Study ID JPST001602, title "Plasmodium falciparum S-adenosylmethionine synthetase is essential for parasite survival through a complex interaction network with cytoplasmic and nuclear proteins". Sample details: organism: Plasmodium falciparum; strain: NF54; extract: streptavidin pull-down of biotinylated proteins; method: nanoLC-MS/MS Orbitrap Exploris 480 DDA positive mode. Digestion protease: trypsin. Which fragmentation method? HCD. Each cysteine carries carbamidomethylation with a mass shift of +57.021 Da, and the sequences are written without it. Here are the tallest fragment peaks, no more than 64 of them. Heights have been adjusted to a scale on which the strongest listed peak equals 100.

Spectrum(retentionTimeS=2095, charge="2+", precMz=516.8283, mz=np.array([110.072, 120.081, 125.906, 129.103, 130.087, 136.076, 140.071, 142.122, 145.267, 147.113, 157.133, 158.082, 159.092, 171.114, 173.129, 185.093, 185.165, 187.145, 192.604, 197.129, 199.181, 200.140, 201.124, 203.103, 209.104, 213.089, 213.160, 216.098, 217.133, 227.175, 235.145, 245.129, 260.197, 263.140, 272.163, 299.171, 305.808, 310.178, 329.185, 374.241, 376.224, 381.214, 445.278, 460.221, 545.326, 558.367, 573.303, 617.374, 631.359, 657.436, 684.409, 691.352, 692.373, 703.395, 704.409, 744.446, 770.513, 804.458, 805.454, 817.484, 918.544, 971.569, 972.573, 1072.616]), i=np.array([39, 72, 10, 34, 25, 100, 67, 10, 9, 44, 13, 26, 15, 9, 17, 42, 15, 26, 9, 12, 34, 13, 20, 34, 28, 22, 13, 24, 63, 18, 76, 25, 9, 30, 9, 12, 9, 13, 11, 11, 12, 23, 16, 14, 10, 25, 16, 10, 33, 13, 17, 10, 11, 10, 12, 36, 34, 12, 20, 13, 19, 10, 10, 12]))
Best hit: YVLVLANLK, probability 99%
Mods: none | Molecular formula: C50H85N11O12 | Monoisotopic mass: 1031.6379 Da | Precursor error: +4.0 ppm | Intensity explained: 32% | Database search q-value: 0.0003 | Order taken from the database: Y1-V2
Fragment ions:
ion	m/z
Imm-Y	136.076
a2	235.145
y1	147.113
y7	770.513
y1-H2O	129.103
b2	263.140
y5	558.367
b2-H2O	245.129
y1-NH3	130.087
y4	445.278
y6	657.436
b3	376.224
int. LAN	299.171
y3	374.241
y2	260.197
Probable co-eluting peptide: ETPFTNILIHAYK (3+, m/z 516.28): y2 310.178, y3 381.214, y5 631.359, y6 744.446, y8 971.569, y9 1072.616